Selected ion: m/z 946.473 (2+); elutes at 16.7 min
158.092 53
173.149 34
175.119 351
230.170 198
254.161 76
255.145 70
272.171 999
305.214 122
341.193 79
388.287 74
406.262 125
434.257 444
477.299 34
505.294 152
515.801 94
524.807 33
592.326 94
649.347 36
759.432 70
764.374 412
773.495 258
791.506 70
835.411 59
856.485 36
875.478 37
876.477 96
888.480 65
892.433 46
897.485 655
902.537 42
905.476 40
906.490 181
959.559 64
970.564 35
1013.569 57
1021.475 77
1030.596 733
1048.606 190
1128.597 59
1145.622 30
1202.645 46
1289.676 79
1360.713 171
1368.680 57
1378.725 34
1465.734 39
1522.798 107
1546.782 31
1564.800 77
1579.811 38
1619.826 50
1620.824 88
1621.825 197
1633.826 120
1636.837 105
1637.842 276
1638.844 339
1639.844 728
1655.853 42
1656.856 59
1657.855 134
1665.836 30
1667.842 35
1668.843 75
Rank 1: (tmtpro)-EASGDAGEK(tmtpro)S(ph)PR, probability 99%
Molecular formula: C63[13C]14H129N18[15N]4O30P
Calculated mass: 1890.9334 Da
Share of listed intensity explained: 59%
Protein match: Nucleolar RNA helicase 2 (Ddx21, Q9JIK5)
Organism: Mus musculus
Residues the ladder does not order: K9-S10
Interpreted peaks: 272.171: y2; 1030.596: y7-98; 897.485: prec-98^2; 434.257: b1; 764.374: b5; 175.119: y1; 773.495: y4-98; 1360.713: y11-98; 505.294: b2; 406.262: a1; 305.214: cleaved tag; 1522.798: b10-98; 515.801: y7-98^2; 592.326: b3; 1289.676: y10-98; 341.193: y3-98; 1021.475: b8; 254.161: y2-18; 255.145: y2-17; 959.559: y6-98; 835.411: b6; 158.092: y1-17; 1202.645: y9-98; 892.433: b7; 902.537: y5-98; 649.347: b4; 477.299: a2; 1145.622: y8-98

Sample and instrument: The sample material stems from Mus musculus. Sample conditions: run type: fraction series; material: leukemia cells from xenograft; health: CRLF2-rearranged Ph-like B-cell acute lymphoblastic leukemia; treatment: ruxolitinib in vivo; extract: TiO2 phosphopeptide enrichment; mixed channels: ruxolitinib 0, 3, 7, 28, 56 days in two xenograft models; fraction: 2. The proteins had been digested by trypsin. The instrument was Q Exactive HF, and the fragmentation method was HCD.